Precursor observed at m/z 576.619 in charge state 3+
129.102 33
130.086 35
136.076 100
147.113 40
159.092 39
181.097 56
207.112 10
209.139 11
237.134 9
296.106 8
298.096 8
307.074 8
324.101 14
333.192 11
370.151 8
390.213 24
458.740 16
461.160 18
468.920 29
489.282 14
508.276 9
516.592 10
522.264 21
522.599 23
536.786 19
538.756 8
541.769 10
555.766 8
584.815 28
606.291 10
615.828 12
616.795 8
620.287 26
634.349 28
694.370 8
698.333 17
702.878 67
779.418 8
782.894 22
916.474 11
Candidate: YC(cam)HVGRLSHEVGWK (very strong, 99%)
PTMs: carbamidomethylation on C2
Elemental formula: C77H114N24O20S
Calculated mass: 1726.8362 Da
Bond coverage: 9 of 13
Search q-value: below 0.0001
Protein match: Large ribosomal subunit protein uL13 (LOC113507777, A0A7E5X019)
Measured neutral mass: 1726.835 Da
Order taken from the database: G5-H9
Peak identities:
129.102: y1-H2O
130.086: y1-NH3
136.076: Y immonium
147.113: y1
159.092: W immonium
209.139: int HV-CO
237.134: int HV
296.106: a2
298.096: int C(cam)H
324.101: b2
333.192: y2
390.213: y3
461.160: b3
468.920: y12+++
489.282: y4
522.264: y13+++
522.599: y13+++ isotope
555.766: b9++
584.815: y10++
620.287: b10++
634.349: y11++
694.370: y12-NH3++
698.333: b12++
702.878: y12++
782.894: y13++

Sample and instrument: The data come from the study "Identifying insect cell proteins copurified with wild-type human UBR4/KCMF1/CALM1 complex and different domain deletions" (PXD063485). The biological material was derived from Trichoplusia ni. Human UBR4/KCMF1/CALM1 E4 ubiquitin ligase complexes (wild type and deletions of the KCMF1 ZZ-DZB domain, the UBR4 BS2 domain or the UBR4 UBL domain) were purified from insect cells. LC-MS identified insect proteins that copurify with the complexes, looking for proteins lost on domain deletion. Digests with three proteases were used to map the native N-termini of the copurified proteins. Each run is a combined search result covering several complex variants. Proteolytic enzyme: trypsin. Instrument: Orbitrap Exploris 480, HCD.